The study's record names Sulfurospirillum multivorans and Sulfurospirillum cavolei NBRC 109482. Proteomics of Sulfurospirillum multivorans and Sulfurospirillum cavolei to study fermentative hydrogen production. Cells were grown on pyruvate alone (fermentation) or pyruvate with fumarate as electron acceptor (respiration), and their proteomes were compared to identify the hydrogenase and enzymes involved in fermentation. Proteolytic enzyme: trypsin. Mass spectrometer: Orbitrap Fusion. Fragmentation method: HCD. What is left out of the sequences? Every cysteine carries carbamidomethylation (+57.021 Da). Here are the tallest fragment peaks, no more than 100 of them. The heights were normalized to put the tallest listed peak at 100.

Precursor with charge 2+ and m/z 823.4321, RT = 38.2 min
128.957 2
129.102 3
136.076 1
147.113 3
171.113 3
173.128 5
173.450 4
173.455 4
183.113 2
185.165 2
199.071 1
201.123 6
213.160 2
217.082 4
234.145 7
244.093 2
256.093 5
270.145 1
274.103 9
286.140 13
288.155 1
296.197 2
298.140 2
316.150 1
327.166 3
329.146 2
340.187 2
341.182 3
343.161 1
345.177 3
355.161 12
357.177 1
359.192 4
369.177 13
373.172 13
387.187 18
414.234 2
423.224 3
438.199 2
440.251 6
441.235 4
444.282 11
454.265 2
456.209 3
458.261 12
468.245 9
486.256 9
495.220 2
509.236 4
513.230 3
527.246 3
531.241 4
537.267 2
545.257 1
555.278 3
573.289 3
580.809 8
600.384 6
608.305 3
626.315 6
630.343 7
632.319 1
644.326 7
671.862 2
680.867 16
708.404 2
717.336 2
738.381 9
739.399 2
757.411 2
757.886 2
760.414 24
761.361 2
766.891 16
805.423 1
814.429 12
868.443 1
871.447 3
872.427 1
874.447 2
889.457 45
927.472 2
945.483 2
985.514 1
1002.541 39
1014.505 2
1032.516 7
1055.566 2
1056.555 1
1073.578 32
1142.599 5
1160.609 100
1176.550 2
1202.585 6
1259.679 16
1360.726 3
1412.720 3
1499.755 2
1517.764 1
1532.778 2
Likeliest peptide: IGDTVSAIECRPLSK, probability 0.99
Modified residues: only the fixed ones; Chemical formula: C69H120N20O24S; Error: -0.5 ppm; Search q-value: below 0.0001; Observed mass: 1644.850 Da; Order taken from the database: P12-L13
Ion assignments: 129.102 is y1-H2O, 147.113 is y1, 171.113 is b2, 173.128 is int. TV-CO, 183.113 is int. TV-H2O, 199.071 is int. DT-H2O, 201.123 is int. TV, 217.082 is int. DT, 234.145 is y2, 256.093 is int. GDT-H2O, 270.145 is int. TVS-H2O, 274.103 is int. GDT, 286.140 is b3, 288.155 is int. TVS, 298.140 is int. DTV-H2O, 316.150 is int. DTV, 359.192 is a4, 369.177 is b4-H2O, 373.172 is int. GDTV, 387.187 is b4, 444.282 is y4, 458.261 is a5, 468.245 is b5-H2O, 486.256 is b5, 555.278 is b6-H2O, 573.289 is b6, 580.809 is y10++, 600.384 is y5, 626.315 is b7-H2O, 630.343 is y11++, 644.326 is b7, 671.862 is y12-H2O++, 680.867 is y12++, 738.381 is y13++, 739.399 is b8-H2O, 757.411 is b8, 757.886 is y14-H2O++, 760.414 is y6, 766.891 is y14++, 814.429 is parent-H2O++, 868.443 is b9-H2O, 871.447 is y7-H2O, 872.427 is y7-NH3, 889.457 is y7, 985.514 is y8-NH3, 1002.541 is y8, 1055.566 is y9-H2O, 1056.555 is y9-NH3, 1073.578 is y9, 1142.599 is y10-H2O, 1160.609 is y10, 1202.585 is b11, 1259.679 is y11, 1360.726 is y12, 1412.720 is b13, 1499.755 is b14, 1532.778 is y14